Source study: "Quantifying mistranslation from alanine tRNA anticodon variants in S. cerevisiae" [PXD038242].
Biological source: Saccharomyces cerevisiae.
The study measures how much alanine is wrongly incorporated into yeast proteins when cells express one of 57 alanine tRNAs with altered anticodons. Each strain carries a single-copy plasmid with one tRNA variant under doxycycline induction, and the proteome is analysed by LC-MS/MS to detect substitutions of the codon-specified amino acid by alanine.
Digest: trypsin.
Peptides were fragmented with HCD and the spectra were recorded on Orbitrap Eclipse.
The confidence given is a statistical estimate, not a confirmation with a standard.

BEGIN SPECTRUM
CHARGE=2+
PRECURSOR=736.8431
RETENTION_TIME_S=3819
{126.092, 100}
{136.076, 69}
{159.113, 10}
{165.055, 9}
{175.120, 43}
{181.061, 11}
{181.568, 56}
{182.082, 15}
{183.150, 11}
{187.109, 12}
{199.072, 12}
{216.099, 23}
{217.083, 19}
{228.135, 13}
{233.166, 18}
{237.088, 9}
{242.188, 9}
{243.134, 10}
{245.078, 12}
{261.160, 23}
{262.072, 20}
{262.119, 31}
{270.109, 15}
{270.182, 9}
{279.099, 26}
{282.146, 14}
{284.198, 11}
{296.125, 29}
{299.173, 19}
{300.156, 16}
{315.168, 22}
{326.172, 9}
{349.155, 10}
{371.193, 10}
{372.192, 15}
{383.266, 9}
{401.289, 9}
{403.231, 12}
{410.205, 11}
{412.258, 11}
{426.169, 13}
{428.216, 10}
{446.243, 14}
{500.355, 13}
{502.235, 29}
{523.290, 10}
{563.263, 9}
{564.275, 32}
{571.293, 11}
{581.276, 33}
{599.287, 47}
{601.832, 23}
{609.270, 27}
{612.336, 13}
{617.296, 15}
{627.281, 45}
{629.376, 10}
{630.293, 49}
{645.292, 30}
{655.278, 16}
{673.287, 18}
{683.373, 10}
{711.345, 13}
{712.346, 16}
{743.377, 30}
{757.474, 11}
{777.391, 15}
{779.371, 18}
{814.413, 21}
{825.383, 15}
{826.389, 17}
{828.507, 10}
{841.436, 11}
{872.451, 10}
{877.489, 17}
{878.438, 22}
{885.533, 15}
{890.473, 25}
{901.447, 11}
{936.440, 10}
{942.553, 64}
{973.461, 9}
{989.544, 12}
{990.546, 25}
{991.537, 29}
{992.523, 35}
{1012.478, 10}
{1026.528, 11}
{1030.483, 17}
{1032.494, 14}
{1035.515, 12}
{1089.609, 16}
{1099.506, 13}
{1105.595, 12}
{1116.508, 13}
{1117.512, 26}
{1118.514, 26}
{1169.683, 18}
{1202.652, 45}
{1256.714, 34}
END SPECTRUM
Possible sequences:
  MAEK[+42.0106]QIASEFNY 95%
Elemental formula: C65H97N15O22S
Theoretical neutral mass: 1471.6653 Da
Precursor error: +4.3 ppm
Intensity explained: 22%
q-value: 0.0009
From protein: ATP-dependent RNA helicase DBP7 (DBP7, P36120)
Stretches of unproven order: M1-K4
Peaks accounted for: {"y1": 182.082, "y2": 296.125, "b4": 502.235, "b5": 630.293, "b6": 743.377, "b6²⁺": 372.192, "b7": 814.413, "b8": 901.447, "b9": 1030.483, "y2-NH3": 279.099, "y3-NH3": 426.169, "y7-H2O": 825.383, "b9-H2O": 1012.478, "Imm-K(ac)-NH3": 126.092, "Imm-Y": 136.076}